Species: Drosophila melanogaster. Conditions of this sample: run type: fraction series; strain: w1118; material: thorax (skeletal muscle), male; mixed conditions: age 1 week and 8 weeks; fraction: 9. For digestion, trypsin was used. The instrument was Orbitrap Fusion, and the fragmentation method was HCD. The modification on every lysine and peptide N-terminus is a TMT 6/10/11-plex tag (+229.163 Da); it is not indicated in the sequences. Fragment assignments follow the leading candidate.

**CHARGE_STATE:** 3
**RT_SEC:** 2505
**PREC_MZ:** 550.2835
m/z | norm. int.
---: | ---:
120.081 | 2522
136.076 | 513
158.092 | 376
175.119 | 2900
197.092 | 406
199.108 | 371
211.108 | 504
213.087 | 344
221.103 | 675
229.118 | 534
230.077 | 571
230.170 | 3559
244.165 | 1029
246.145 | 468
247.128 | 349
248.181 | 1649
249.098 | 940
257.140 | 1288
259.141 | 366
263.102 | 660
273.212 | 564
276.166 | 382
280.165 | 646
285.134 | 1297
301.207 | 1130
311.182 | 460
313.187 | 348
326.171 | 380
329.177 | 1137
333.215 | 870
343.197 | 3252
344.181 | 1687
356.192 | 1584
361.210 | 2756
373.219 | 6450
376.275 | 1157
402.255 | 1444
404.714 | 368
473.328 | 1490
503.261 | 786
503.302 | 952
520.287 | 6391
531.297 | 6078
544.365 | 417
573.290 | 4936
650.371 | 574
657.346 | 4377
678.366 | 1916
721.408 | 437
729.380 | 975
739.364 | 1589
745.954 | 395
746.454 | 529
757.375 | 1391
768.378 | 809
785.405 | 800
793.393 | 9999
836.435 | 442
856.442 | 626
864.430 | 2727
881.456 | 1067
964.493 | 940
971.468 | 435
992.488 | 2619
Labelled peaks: 175.119 [y1 +R], 276.166 [y2 +T], 373.219 [y3 +P], 520.287 [y4 +F], 657.346 [y5 +H], 329.177 [y5++], 785.405 [y6 +Q], 856.442 [y7 +A], 971.468 [y8 +D], 301.207 [b1 +A], 402.255 [b2 +T], 531.297 [b3 +E], 678.366 [b4 +F], 793.393 [b5 +D], 864.430 [b6 +A], 992.488 [b7 +Q], 158.092 [y1-NH3], 259.141 [y2-NH3], 356.192 [y3-NH3], 503.261 [y4-NH3], 768.378 [y6-NH3], 273.212 [a1], 503.302 [a3], 650.371 [a4], 836.435 [a6], 964.493 [a7], 199.108 [PT internal], 257.140 [HF-CO internal], 263.102 [FD internal], 285.134 [HF internal], 120.081 [imm(F)], 230.170 [whole tag]
Call: ATEFDAQHFPTR, 0.99
Backbone bonds with an ion: 11 of 11